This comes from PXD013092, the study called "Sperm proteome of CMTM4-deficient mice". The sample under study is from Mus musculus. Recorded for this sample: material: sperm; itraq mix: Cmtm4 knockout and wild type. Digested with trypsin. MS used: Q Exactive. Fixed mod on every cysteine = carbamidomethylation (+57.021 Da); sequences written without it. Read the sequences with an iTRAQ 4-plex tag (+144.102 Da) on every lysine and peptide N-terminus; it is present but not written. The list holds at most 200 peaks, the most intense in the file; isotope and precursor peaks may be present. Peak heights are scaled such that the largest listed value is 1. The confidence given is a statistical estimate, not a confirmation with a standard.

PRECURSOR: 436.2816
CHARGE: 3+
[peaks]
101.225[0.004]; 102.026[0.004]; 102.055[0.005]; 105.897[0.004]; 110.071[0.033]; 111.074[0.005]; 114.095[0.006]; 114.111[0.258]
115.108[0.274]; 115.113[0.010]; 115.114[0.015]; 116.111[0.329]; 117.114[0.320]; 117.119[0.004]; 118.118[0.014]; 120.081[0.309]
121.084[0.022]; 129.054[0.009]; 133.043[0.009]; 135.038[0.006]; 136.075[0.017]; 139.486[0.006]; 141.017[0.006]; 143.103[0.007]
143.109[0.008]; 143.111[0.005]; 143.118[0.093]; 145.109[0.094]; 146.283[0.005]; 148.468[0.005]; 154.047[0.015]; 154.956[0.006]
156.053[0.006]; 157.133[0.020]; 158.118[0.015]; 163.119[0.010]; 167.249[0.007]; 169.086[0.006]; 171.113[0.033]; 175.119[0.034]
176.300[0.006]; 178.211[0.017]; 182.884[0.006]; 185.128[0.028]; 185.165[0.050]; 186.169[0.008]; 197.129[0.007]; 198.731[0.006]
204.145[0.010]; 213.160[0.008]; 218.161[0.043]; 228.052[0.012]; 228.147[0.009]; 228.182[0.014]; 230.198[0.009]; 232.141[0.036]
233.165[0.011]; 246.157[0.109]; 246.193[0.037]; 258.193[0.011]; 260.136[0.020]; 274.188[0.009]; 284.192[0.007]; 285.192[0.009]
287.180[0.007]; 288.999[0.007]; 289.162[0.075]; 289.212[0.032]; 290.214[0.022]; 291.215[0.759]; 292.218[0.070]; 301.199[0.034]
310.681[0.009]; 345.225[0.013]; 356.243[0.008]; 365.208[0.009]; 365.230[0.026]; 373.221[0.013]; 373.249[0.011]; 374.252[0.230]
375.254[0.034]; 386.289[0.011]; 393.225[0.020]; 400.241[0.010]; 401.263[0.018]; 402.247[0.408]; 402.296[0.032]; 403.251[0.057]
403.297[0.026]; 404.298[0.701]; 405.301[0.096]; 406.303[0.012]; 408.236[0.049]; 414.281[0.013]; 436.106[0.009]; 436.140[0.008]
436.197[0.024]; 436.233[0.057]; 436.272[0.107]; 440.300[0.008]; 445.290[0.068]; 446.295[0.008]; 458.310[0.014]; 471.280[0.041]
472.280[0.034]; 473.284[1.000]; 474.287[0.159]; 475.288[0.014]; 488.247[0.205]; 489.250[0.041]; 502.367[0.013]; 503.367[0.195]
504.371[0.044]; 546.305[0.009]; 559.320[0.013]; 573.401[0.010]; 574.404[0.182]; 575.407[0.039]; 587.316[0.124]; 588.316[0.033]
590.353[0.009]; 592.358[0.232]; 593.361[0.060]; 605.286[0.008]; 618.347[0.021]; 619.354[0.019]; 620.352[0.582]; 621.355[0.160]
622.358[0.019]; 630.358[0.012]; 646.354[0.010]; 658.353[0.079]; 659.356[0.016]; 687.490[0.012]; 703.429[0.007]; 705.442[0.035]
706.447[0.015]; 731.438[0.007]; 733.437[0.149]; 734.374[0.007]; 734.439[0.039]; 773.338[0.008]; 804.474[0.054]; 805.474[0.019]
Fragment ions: y1 291.215, y2 404.298, y3 503.367, y4 574.404, y5 687.490, b1 232.141, b2 289.162, b3 402.247, b4 473.284, b5 620.352, b6 733.437, b7 804.474, y1-NH3 274.188, y2-H2O 386.289, a1 204.145, a3 374.252, a4 445.290, a5 592.358, a6 705.442, int(GL-CO) 143.118, int(LA-CO) 157.133, int(GL) 171.113, int(LA) 185.128, int(VI-CO) 185.165, int(VI) 213.160, imm(F) 120.081, tag ion 145.109, reporter ion 114.111, reporter ion 115.108, reporter ion 115.113, reporter ion 115.114, reporter ion 116.111, reporter ion 117.114, reporter ion 117.119, reporter ion isotope 118.118, imm(F) isotope 121.084, int(VI-CO) isotope 186.169, y1 isotope 292.218, a3 isotope 375.254, b3 isotope 403.251, y2 isotope 405.301, y2 2nd isotope 406.303, a4 isotope 446.295, b4 isotope 474.287, b4 2nd isotope 475.288, y3 isotope 504.371, y4 isotope 575.407, a5 isotope 593.361, b5 isotope 621.355, b5 2nd isotope 622.358, a6 isotope 706.447, b6 isotope 734.439, b7 isotope 805.474
Best match: SGLAFLAVIK (confidence 0.99)
Modifications: only the fixed ones
Theoretical neutral mass: 1305.8264 Da
Explained intensity: 80%
Bonds covered: 9 of 9
Species: Mus musculus